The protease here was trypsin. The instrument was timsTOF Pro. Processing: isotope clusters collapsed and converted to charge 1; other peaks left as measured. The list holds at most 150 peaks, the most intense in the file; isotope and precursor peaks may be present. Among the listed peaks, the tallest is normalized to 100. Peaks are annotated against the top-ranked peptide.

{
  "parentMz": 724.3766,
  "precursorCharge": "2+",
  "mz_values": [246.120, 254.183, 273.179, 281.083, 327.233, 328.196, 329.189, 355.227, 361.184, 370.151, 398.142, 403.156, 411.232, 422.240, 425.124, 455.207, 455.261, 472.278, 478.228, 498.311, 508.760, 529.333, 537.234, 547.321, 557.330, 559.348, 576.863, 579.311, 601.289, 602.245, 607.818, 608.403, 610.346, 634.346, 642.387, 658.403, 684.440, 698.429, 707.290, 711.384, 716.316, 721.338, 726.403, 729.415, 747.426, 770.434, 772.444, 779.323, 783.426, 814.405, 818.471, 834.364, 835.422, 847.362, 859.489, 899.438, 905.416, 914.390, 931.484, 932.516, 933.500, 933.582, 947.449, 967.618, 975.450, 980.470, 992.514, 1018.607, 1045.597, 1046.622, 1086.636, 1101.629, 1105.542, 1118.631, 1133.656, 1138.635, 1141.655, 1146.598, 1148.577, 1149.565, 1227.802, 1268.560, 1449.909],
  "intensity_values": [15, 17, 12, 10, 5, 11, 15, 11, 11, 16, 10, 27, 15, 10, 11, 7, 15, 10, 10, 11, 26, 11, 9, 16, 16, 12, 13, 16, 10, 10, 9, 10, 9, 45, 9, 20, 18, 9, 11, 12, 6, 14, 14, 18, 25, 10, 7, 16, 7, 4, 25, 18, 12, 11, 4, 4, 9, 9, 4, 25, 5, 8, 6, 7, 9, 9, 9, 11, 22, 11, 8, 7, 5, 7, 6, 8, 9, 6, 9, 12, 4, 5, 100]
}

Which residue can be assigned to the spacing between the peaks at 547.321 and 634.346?
The gap amounts to 87.025; the matching residue is serine (S) at residue mass 87.032.

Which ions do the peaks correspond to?
b_3 (403.156) | y_5 (547.321) | y_11-NH3++ (607.818) | y_6 (634.346) | y_7-H2O (729.415) | y_7 (747.426) | b_7 (814.405) | y_8 (818.471) | y_9 (932.516) | y_10 (1045.597)

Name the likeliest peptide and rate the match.
ESWINALSSAITR
Estimated confidence: 99%